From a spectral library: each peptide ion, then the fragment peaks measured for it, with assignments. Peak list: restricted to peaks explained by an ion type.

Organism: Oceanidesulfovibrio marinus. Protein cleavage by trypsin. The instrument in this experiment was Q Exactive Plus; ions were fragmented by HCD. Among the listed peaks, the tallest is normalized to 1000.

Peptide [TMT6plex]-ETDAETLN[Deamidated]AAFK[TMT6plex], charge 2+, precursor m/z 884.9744
230.170(616) = whole tag
331.216(99) = a1
359.212(198) = b1
376.275(281) = y1
460.259(76) = b2
523.343(160) = y2
575.287(463) = b3
594.380(145) = y3
646.324(90) = b4
665.418(1000) = y4
775.368(165) = b5
780.445(305) = y5
875.965(230) = p-18^2+
876.419(72) = b6
893.528(75) = y6
971.486(57) = b7-18
989.498(168) = b7
994.577(81) = y7
1104.526(516) = b8
1194.654(160) = y9
Reliability: near certain